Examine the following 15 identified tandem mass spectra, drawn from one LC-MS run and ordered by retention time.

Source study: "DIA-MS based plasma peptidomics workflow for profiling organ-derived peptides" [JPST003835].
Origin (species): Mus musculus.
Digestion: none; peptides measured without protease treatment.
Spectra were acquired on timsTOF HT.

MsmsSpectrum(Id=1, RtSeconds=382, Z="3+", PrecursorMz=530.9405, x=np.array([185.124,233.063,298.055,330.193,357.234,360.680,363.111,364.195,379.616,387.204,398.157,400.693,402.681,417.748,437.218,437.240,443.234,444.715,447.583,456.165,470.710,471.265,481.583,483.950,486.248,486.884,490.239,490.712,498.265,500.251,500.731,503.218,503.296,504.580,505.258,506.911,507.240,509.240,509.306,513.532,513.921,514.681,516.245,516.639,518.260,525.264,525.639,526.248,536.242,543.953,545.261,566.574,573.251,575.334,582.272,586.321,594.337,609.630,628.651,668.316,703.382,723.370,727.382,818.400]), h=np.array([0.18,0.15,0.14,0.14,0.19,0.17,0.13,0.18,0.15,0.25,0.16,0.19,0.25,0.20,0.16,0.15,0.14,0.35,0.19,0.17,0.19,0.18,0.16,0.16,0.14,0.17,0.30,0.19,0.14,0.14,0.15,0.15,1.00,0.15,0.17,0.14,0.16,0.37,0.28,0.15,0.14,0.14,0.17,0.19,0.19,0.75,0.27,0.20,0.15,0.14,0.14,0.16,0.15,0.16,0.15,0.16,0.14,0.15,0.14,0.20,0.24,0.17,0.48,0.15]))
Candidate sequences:
1) HKRTYSDEASQLR | 90%
Marked peaks:
y4: 503.296
p-NH3+++: 525.264
y12++: 727.382
b8++: 509.240
b7++: 444.715
b6++: 387.204
y6: 703.382
y9-NH3++: 526.248
y7-H2O++: 400.693
y7: 818.400
b8-NH3++: 500.731
b9-NH3++: 536.242

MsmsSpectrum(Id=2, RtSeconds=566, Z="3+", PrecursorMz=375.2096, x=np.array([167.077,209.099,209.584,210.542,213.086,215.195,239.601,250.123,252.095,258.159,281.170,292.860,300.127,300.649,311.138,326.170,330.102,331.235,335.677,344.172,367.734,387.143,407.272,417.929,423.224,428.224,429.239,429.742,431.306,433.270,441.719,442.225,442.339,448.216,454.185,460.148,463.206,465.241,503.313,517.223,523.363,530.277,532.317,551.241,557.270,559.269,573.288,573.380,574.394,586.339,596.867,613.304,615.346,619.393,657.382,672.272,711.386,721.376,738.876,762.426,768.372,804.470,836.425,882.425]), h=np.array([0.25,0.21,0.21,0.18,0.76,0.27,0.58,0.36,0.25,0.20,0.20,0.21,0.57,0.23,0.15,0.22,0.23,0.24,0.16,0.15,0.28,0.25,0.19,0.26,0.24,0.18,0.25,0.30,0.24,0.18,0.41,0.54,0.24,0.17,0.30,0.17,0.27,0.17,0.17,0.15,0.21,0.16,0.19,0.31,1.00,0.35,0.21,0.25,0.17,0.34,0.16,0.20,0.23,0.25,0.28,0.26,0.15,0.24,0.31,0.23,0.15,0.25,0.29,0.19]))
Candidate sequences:
1) KLPDLEKSGH | 90%
Marked peaks:
y5: 557.270
y3: 300.127
y8++: 441.719
y8: 882.425
y4: 428.224
y6++: 335.677

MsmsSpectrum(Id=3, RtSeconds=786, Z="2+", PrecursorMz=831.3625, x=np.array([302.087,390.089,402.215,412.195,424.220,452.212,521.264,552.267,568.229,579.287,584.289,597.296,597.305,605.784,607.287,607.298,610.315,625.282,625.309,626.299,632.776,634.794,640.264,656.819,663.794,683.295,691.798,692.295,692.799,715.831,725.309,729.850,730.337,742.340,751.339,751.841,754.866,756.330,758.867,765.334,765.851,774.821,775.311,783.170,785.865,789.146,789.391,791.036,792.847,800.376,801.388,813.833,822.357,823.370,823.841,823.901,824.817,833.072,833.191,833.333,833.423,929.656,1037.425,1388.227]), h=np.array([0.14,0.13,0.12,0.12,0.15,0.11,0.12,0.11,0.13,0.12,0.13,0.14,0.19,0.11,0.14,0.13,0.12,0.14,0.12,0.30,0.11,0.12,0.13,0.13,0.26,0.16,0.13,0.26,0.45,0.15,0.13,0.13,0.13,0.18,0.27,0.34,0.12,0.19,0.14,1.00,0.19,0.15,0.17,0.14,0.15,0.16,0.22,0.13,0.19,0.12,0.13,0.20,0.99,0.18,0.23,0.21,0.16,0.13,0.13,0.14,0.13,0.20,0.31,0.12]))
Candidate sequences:
1) LTADSHPSYHTDGFN | 90%
Marked peaks:
b14++: 765.334
p-H2O++: 822.357
y9: 1037.425
b14-H2O++: 756.330
y14++: 774.821
b6: 625.282
a6: 597.296
b6-H2O: 607.287
b13++: 691.798
b11++: 605.784

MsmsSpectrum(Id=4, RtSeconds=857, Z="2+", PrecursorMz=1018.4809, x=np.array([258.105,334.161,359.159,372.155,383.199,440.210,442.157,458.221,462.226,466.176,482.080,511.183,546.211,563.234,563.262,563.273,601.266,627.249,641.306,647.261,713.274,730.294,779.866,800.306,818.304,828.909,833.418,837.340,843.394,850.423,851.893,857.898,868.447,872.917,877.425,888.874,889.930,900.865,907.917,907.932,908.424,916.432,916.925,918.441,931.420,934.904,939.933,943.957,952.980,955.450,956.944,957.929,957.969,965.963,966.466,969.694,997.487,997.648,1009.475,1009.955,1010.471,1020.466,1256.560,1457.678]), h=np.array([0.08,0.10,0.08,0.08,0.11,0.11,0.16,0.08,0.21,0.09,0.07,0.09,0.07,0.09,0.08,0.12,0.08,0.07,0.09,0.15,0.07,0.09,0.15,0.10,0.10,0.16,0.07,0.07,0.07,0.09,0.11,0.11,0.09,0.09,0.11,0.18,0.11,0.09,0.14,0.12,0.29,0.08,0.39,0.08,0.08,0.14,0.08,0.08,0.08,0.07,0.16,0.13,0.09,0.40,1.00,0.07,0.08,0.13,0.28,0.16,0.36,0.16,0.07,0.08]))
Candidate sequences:
1) QENSSTTSPARNSLTQEVS | 99%
Marked peaks:
b18++: 965.963
b17-NH3++ iso1: 908.424
p-H2O++: 1009.475
y4: 462.226
b18-H2O++: 956.944
b4-NH3: 442.157
p-NH3++: 1009.955
b6: 647.261
b17-NH3++: 907.917
y8: 877.425
y17++: 889.930
b16++: 851.893
b8-NH3: 818.304
y3: 334.161
b7-H2O: 730.294
internal TQE: 359.159
y5: 563.262
b3: 372.155
b17++: 916.432
b2: 258.105
b5: 546.211
b16-NH3++: 843.394
b12-NH3: 1256.560

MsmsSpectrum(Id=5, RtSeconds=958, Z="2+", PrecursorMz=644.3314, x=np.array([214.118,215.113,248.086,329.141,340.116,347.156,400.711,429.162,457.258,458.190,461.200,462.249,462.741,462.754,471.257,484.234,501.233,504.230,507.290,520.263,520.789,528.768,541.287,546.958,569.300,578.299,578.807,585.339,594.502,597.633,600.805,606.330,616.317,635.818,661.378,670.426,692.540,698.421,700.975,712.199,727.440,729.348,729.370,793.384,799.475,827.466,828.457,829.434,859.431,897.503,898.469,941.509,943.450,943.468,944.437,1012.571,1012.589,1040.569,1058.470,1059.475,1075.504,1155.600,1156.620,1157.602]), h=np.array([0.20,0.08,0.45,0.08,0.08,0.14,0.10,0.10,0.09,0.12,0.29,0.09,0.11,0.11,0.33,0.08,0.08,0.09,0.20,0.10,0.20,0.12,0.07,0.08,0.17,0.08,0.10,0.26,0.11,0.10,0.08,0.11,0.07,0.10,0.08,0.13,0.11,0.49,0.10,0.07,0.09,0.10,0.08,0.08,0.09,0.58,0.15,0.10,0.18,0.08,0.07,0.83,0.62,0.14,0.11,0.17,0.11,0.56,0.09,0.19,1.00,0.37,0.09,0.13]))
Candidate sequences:
1) VITDRIENVDN | 99%
Marked peaks:
y9: 1075.504
b8: 941.509
b7: 827.466
b9: 1040.569
b6: 698.421
y2: 248.086
b10: 1155.600
b8++: 471.257
y4: 461.200
b5: 585.339
internal NV: 214.118
b9++: 520.789
y7: 859.431
b10-H2O++: 569.300
y3: 347.156
a6: 670.426
internal ENVD: 458.190
b8-NH3++: 462.741
p-NH3++: 635.818
b8-H2O++: 462.249
y9-NH3: 1058.470
b10++: 578.299
y3-H2O: 329.141

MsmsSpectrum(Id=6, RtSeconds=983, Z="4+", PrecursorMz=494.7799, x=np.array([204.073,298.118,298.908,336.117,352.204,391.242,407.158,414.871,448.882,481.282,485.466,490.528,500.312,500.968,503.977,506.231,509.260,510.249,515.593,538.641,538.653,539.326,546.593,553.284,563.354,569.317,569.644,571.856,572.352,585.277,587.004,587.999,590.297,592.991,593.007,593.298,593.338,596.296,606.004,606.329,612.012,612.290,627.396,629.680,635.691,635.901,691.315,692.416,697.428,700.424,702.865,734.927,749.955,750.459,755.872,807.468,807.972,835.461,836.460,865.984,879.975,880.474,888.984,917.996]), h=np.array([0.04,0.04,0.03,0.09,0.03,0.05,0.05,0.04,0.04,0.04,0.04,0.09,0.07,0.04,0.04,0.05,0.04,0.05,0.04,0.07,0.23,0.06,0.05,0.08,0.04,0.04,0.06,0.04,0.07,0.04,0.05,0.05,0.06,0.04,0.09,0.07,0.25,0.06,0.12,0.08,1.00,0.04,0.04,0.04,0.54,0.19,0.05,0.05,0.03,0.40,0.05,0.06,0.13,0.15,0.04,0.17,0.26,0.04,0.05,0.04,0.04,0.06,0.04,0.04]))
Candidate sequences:
1) AAGYDVEKNNSRIKLGLK | 90%
Marked peaks:
y16+++: 612.012
y17+++: 635.691
y12++: 700.424
y14++ iso1: 807.972
y14+++: 538.653
y11++: 635.901
y14++: 807.468
y13++ iso1: 750.459
y13++: 749.955
y15+++: 593.007
p-NH3++++: 490.528
internal GYD: 336.117
y13+++: 500.312
y15-NH3++: 880.474
internal AGYD: 407.158
y11-NH3++: 627.396
y10++: 571.856

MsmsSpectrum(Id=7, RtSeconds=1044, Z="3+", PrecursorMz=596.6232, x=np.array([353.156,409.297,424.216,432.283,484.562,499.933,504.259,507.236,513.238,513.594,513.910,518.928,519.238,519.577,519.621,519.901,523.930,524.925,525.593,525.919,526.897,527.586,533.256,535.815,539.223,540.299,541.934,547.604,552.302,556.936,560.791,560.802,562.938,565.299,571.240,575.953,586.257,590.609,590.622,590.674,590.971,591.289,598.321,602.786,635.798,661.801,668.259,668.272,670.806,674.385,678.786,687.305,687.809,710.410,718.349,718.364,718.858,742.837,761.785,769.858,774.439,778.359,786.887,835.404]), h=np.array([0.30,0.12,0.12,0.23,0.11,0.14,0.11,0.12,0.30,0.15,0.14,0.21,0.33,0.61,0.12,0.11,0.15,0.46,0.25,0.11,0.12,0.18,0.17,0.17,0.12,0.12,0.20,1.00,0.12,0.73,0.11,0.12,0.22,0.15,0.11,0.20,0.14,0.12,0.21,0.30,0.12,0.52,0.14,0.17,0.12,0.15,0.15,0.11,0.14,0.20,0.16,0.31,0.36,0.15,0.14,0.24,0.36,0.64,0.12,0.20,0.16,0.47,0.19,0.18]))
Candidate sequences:
1) SGAHGEEGSARMWKALT | 90%
Marked peaks:
b14++: 742.837
b15++: 778.359
y14+++: 524.925
b4: 353.156
y4: 432.283
p-H2O+++: 590.622
b15-NH3++: 769.858
y14++: 786.887
b13++: 678.786
b7: 668.259
y13++: 718.349
b6: 539.223
y10++: 560.802

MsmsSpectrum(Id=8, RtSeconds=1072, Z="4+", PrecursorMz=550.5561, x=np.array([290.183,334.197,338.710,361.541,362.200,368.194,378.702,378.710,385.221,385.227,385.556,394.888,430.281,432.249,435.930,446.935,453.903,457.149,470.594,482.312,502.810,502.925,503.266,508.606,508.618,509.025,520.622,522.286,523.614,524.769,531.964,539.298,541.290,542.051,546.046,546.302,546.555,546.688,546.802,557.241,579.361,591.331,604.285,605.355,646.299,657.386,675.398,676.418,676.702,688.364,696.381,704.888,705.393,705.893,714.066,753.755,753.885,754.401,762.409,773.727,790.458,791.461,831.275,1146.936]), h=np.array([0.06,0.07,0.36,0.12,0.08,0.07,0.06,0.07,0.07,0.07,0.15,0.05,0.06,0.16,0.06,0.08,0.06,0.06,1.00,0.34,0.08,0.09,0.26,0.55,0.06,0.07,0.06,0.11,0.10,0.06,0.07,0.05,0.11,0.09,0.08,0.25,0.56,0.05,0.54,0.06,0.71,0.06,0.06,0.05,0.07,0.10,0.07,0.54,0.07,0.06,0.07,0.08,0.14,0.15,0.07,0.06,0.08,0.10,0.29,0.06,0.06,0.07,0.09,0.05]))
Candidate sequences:
1) RGGVRSRPESVLDNPPPRPI | 90%
Marked peaks:
b13+++: 470.594
y5: 579.361
p-NH3++++ iso1: 546.555
b14+++: 508.606
p-NH3++++ iso2: 546.802
y6: 676.418
y6++: 338.710
y4: 482.312
b14++: 762.409
p-NH3++++: 546.302
b12+++: 432.249
b13++ iso1: 705.893
b13++: 705.393
p-H2O++++: 546.046
b14-NH3++: 753.885
b7++: 385.227
b13-H2O++: 696.381
y7 iso1: 791.461
y7: 790.458
y5++: 290.183
b11++: 591.331

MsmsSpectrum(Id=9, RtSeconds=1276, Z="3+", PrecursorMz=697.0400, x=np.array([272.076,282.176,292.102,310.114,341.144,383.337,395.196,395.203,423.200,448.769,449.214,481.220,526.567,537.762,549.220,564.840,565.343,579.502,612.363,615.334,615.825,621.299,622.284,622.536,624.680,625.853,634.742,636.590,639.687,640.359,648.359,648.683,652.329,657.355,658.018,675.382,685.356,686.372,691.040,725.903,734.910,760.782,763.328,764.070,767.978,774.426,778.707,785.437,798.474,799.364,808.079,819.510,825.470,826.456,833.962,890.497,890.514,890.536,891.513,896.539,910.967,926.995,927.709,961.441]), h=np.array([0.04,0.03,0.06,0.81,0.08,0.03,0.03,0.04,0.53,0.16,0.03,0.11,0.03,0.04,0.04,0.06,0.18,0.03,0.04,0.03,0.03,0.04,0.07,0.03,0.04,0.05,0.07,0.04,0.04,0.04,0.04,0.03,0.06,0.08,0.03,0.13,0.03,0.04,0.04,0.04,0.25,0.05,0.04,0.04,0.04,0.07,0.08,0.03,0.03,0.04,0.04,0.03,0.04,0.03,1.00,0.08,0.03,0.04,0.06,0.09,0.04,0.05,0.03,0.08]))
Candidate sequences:
1) GDHIPTPQDLPQRKSSLVT | 90%
Marked peaks:
y15++: 833.962
b3: 310.114
b4: 423.200
y13++: 734.910
b9++: 481.220
b9: 961.441
y16++: 890.497
internal PQD: 341.144
b3-H2O: 292.102
y10++: 564.840
internal PTPQDL: 652.329
b17-H2O++: 926.995
y13-H2O++: 725.903
b6: 621.299
a4: 395.203
b10++: 537.762
p-H2O+++: 691.040
y12++: 686.372
y17+++: 639.687
y14++: 785.437

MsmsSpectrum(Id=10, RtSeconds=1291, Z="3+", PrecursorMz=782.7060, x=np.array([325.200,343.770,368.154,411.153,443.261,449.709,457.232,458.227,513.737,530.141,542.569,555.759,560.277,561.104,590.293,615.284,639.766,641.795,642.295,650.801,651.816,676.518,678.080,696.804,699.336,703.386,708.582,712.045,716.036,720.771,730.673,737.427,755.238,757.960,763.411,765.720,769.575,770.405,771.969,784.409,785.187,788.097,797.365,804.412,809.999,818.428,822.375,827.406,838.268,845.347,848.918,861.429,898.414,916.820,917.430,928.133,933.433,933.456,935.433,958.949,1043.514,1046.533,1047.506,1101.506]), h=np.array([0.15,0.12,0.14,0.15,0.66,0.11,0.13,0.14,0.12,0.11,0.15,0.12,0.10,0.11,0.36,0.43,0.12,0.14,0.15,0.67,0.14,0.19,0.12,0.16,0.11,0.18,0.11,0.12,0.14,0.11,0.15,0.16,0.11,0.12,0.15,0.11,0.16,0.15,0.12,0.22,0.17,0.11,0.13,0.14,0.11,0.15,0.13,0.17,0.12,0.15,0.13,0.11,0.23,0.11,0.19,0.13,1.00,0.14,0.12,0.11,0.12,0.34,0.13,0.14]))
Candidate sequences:
1) EMEQRLEQGQAIDDLM[+15.9949]PAQK | 90%
Marked peaks:
y8: 933.433
b11++: 650.801
y4: 443.261
b10++: 615.284
y5: 590.293
y9: 1046.533
b7-H2O: 898.414
y6: 703.386
b11-NH3++: 642.295
y12++: 651.816
b11-H2O++: 641.795
b9: 1101.506
internal IDDL: 457.232
b14++: 822.375
b8-H2O++: 513.737
y18++: 1043.514
b7-H2O++: 449.709

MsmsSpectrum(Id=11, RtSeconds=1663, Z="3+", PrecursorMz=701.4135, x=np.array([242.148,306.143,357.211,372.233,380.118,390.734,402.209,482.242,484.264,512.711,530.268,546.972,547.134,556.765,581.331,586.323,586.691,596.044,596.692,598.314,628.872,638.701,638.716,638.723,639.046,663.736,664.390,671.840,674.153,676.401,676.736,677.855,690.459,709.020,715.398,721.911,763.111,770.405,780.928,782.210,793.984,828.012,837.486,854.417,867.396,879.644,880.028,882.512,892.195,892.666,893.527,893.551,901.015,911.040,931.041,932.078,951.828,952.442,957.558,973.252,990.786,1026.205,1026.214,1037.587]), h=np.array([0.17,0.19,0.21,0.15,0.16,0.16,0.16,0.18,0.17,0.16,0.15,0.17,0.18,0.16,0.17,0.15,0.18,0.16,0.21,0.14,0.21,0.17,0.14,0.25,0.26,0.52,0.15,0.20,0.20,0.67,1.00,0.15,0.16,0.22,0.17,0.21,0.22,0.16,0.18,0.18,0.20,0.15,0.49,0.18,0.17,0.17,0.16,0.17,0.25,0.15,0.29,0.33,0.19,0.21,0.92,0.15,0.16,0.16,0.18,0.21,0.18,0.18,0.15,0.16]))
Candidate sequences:
1) [+42.0106]-AKPTSKDSGLKEKFKILLG | 90%
Marked peaks:
y17++: 931.041
b16++: 901.015
b17++: 957.558
b2: 242.148
y16++: 882.512
y6: 690.459
b7: 770.405

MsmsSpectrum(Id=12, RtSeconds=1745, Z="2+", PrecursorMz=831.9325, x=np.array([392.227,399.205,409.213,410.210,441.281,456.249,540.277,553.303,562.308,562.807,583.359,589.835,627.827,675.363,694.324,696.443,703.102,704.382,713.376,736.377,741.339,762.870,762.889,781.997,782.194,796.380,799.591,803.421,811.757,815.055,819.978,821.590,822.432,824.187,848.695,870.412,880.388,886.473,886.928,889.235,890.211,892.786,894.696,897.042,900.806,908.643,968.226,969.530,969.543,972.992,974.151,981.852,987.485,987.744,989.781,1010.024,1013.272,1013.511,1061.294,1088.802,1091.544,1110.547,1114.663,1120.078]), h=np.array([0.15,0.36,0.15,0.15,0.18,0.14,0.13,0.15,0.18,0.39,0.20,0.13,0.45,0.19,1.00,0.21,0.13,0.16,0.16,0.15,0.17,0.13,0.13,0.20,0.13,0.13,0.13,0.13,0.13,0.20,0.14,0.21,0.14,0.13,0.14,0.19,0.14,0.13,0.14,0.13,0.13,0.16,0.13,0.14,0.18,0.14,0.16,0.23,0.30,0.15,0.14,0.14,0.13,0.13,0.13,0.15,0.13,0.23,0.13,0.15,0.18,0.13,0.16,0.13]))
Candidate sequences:
1) LAGAKAALDGTPGMIGYG | 90%
Marked peaks:
y7: 694.324
b14++: 627.827
internal PGMI: 399.205
b11: 969.530
b8: 696.443
b7: 583.359
b15-H2O++: 675.363
b5: 441.281
b13++: 562.308
b16-NH3++: 704.382
y4: 409.213
b13-H2O++: 553.303

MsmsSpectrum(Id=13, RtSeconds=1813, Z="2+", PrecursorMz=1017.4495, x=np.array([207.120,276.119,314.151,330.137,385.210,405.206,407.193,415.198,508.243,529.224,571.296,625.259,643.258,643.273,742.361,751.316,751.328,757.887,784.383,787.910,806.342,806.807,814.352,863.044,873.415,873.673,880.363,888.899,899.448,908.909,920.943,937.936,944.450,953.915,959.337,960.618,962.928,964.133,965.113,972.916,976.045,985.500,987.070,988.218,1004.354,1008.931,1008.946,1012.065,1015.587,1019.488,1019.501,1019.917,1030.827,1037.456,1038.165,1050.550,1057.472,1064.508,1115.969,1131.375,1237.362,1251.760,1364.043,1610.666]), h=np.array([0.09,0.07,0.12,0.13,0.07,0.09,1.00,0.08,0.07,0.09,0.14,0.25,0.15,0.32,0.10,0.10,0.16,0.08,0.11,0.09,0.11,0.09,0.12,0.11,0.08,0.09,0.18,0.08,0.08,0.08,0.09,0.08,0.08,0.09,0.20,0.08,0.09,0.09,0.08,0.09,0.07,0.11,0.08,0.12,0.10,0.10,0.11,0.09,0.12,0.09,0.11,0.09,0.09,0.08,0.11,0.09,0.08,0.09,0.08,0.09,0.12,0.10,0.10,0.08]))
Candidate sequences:
1) NSQPDTPTDVVEENTPSFG | 90%
Marked peaks:
y4: 407.193
b6: 643.273
b6-H2O: 625.259
y8: 880.363
y7: 751.328
b3: 330.137
p-NH3++: 1008.931
b10-H2O: 1037.456
b15-NH3: 1610.666
y5: 508.243

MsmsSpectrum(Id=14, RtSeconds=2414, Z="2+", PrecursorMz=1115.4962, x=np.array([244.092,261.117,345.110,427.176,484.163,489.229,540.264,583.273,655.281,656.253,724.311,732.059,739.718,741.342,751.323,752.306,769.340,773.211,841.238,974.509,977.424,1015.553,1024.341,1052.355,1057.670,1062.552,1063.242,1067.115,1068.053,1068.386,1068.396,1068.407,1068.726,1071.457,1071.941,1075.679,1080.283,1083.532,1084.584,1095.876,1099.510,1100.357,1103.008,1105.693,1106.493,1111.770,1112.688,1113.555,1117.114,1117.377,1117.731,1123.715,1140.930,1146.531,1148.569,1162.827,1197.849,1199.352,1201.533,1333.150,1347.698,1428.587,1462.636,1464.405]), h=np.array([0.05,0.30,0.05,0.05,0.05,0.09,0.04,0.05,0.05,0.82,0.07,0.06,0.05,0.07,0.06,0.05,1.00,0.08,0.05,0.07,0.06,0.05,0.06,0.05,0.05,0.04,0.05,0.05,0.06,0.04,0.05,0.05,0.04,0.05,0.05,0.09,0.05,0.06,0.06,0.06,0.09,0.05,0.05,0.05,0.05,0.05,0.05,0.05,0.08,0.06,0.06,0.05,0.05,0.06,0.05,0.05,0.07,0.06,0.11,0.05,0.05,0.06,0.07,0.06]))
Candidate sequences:
1) NDDPDVLPDLQEENFDINQ | 90%
Marked peaks:
b7: 769.340
b6: 656.253
y2: 261.117
y4: 489.229
a7: 741.342
b13-H2O: 1462.636
b7-H2O: 751.323
b3: 345.110
internal PDLQE: 583.273
y2-NH3: 244.092
p-H2O++: 1106.493
b7-NH3: 752.306

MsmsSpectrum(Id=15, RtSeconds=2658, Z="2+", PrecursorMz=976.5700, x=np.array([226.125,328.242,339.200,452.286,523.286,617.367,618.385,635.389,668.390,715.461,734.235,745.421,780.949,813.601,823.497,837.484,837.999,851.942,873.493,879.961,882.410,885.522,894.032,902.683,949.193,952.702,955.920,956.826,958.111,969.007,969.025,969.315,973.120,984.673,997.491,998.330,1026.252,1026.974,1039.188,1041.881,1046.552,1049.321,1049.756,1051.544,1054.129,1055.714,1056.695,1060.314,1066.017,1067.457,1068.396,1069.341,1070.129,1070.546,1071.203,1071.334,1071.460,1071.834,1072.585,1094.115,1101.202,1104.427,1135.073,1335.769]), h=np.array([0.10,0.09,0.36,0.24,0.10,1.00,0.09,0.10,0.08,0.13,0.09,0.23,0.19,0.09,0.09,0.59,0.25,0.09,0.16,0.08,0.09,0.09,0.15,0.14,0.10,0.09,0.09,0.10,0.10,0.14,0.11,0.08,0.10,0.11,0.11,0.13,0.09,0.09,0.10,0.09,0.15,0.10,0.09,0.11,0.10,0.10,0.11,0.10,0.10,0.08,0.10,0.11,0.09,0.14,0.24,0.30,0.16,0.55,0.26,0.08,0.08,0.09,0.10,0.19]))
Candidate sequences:
1) VAALGQKQGILGAQPQLIF | 90%
Marked peaks:
y5: 617.367
b17++: 837.484
internal PQL: 339.200
internal PQLI: 452.286
y6: 745.421
b14: 1335.769
b16++: 780.949
y8: 873.493
b18++: 894.032
b6-NH3: 523.286
b18-NH3++: 885.522
b14++: 668.390